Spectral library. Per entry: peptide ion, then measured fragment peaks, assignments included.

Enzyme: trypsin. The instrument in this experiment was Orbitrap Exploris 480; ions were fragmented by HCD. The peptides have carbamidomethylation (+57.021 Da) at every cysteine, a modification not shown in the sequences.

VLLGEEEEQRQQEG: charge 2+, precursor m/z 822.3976
110.07 85
129.10 100
136.08 13
169.13 7
183.15 8
185.16 48 a2
187.07 11 y2-H2O
199.18 6
209.10 23
213.16 67 b2
228.17 7
240.13 9
241.08 6
245.08 6
298.15 59
315.13 5 y3-H2O
316.11 5 y3-NH3
326.24 6 b3
335.13 6
343.20 6
494.27 17
617.30 13 y5
635.30 5
637.31 5
645.82 5
665.34 10
716.32 8 y12++
728.33 7 y6-NH3
745.36 17 y6
789.34 5
806.37 10
813.86 5
828.40 7
874.40 20 y7
905.43 10
928.41 5
957.44 6
976.94 5
977.44 8
985.44 11 y8-H2O
985.94 20
1003.44 23 y8
1034.47 16
1072.47 6
1084.01 7
1084.49 7
1114.47 11 y9-H2O
1115.46 6 y9-NH3
1118.99 9
1132.48 28 y9
1163.57 6
1173.52 11
1174.52 13
1183.59 7 b10
1243.52 8 y10-H2O
1261.53 14 y10
1284.55 5
1300.55 6 y11-H2O
1301.54 13
1302.57 8
1311.67 7
1318.55 70 y11
1414.61 6 y12-NH3
1431.63 39 y12
Estimated probability: 99%

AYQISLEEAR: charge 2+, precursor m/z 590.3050
110.07 5
120.08 6
129.07 1
129.10 9
133.04 1
136.06 100
136.08 8 immonium Y
137.06 9
143.12 1
147.11 2
152.06 40
152.07 2
155.08 1
159.09 1
173.13 1
175.12 4 y1
197.13 1
201.12 1
207.11 5 a2
209.09 2
210.03 1
214.15 1
218.05 1
227.07 12
228.17 1
235.07 7
235.11 3 b2
240.13 1
246.16 3 y2
258.14 1
292.13 1
325.06 2
363.17 5 b3
375.20 1 y3
464.25 1 y8-H2O++
473.25 1 y8++
491.26 1
501.25 2
502.23 1
504.24 3 y4
519.25 4
548.28 1
563.29 1
572.32 2
573.30 2
617.32 3 y5
704.36 13 y6
719.35 1
817.44 11 y7
927.49 1 y8-H2O
928.47 3 y8-NH3
945.50 8 y8
971.48 2
Estimated probability: 99%